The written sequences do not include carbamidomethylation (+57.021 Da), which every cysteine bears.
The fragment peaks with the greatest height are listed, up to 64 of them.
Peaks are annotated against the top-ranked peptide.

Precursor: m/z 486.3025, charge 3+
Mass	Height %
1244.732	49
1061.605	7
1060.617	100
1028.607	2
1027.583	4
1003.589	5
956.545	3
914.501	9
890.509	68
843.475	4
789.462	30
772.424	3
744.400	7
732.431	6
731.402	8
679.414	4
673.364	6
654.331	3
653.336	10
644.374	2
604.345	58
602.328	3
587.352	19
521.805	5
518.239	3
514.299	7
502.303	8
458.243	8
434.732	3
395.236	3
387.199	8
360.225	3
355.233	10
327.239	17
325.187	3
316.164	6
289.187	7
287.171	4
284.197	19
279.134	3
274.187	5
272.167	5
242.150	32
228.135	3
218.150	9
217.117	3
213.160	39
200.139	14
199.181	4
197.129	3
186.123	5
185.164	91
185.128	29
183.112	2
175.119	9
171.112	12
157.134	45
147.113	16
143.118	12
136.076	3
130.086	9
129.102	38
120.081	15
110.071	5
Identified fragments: 120.081 -> Imm-F; 129.102 -> y1-H2O+; 130.086 -> y1-NH3+; 143.118 -> internal-IG-CO; 147.113 -> y1+; 157.134 -> internal-LA-CO; 171.112 -> internal-IG; 185.128 -> internal-LA; 185.164 -> a2+; 186.123 -> internal-GK; 200.139 -> y2-H2O+; 213.160 -> b2+; 218.150 -> y2+; 242.150 -> internal-AIG; 284.197 -> b3+; 287.171 -> internal-TGK; 289.187 -> y3+; 316.164 -> internal-PFA; 355.233 -> internal-LAIG; 360.225 -> y4+; 395.236 -> y8++; 458.243 -> internal-PFAAA; 502.303 -> y10++; 521.805 -> y11-H2O++; 587.352 -> y12++; 604.345 -> y6+; 679.414 -> y14++; 789.462 -> y8+; 890.509 -> y9+; 1003.589 -> y10+; 1060.617 -> y11+; 1244.732 -> y13+
Suggested sequence: VLAIGLTGKPFAAAK
Match probability: 99%
Other candidates: none
PTMs: none
Precursor error: +3.0 ppm
Explained intensity: 83%
Bond coverage: 12 of 14
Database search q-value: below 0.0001
Protein match: Non-repetitive nucleoporin (SMACR_01145, A0A8S8ZP08)
Protein positions: 559-573
Neutral mass: 1455.886 Da
Residues the ladder does not order: G8-K9, P10-F11

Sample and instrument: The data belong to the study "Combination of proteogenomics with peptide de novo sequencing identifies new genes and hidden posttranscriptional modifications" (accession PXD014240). Taxon: Sordaria macrospora. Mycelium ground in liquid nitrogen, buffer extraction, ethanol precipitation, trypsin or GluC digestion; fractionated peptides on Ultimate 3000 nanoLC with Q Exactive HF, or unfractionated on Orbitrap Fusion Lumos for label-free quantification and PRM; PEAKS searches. The sample: strain: R19027 (wild type); genotype: wild type; genome: PRJNA391581; material: mycelium; time: 7 days; medium: BMM liquid medium; method: trypsin digestion, pH 8. Protease: trypsin.